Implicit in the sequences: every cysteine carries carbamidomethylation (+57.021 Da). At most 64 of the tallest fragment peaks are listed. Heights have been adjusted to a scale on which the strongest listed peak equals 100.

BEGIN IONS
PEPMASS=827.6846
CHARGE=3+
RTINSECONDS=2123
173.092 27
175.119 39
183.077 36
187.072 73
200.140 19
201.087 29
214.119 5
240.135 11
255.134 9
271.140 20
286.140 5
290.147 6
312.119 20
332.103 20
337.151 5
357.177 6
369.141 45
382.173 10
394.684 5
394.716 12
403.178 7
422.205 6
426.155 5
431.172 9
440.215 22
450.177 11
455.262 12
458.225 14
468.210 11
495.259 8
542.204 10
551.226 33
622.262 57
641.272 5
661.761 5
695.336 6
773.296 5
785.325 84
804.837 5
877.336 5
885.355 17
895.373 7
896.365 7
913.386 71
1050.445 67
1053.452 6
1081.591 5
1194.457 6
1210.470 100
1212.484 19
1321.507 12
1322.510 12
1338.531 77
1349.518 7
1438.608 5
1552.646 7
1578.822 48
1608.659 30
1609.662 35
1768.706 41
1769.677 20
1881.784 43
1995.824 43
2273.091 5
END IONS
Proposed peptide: EAEGVNLCGNVQCHQYATCDR
Confidence: 99%
Molecular formula: C98H153N33O37S3; Cleavages seen: 15 of 20; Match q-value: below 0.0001; Order not shown by the fragments: E1-A2, E3-V5, G9-V11
Annotated peaks:
175.12 → y1
290.15 → y2
450.18 → y3
551.23 → y4
622.26 → y5
785.33 → y6
913.39 → y7
1050.45 → y8
1210.47 → y9
1338.53 → y10
1608.66 → y13
804.84 → y13²⁺
1768.71 → y14
1881.78 → y15
1995.82 → y16
201.09 → b2
895.37 → y7-H2O
896.37 → y7-NH3
1321.51 → y10-NH3
183.08 → b2-H2O
312.12 → b3-H2O
369.14 → b4-H2O
468.21 → b5-H2O
695.34 → b7-H2O
173.09 → a2
187.07 → internal-EG
214.12 → internal-VN
271.14 → internal-GVN
286.14 → internal-EGV
332.10 → internal-CGN
357.18 → internal-AEGV
426.16 → internal-QCH
431.17 → internal-CGNV
1322.51 → y10-NH3 13C
1609.66 → y13 13C

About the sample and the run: The analysed material came from Schistosoma mansoni. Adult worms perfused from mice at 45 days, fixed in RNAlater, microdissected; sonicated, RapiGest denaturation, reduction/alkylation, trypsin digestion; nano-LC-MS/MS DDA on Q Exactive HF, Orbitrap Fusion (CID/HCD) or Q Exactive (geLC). Recorded for this sample: material: esophageal fragment; time: adult, 45 days after mouse infection. Proteins were digested with trypsin.